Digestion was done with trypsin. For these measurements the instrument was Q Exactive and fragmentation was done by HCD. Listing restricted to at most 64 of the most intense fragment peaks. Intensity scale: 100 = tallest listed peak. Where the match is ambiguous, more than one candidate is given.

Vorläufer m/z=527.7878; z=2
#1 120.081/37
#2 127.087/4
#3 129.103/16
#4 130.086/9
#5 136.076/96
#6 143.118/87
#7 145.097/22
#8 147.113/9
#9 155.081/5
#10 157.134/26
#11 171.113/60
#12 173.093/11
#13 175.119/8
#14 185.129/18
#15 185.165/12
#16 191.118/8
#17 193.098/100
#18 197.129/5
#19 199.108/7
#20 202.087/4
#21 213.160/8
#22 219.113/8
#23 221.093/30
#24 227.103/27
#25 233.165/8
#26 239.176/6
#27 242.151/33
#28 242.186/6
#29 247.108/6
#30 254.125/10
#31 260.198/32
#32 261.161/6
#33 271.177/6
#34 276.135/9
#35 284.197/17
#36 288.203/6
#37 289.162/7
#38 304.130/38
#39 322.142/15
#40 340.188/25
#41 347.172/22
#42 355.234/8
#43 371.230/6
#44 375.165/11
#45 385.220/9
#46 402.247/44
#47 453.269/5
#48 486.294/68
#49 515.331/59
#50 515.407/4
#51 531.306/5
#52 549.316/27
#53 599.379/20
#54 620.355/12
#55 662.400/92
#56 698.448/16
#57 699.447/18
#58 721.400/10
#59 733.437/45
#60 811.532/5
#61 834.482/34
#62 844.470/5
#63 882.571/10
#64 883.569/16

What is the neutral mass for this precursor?
In daltons, 1053.561, from (m/z − 1.00728) × 2.

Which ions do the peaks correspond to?
y2 +RI 288.203 | y3 +N 402.247 | y4 +L 515.331 | y5 +F 662.400 | y6 +A 733.437 | y7 +T 834.482 | b2 +GY 221.093 | b3 +T 322.142 | y2-NH3 271.177 | y3-NH3 385.220 | b3-H2O 304.130 | b4-H2O 375.165 | a2 193.098 | int(TA-CO) 145.097 | int(TA-H2O) 155.081 | int(TA) 173.093 | int(AF-CO) 191.118 | int(AF) 219.113 | int(FL-CO) 233.165 | int(FL) 261.161 | int(FLNR) 531.306 | immonium F 120.081 | immonium Y 136.076

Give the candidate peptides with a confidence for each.
GYTAFLNRI
Probability: 0.99
Probably mixed in: AVALVLPELK [z=2] - y1 147.113 | b2 171.113 | b3 242.151 | y2 260.198 | b4 355.234 | y4 486.294 | y5 599.379 | y6 698.448 | y7 811.532 | y8 882.571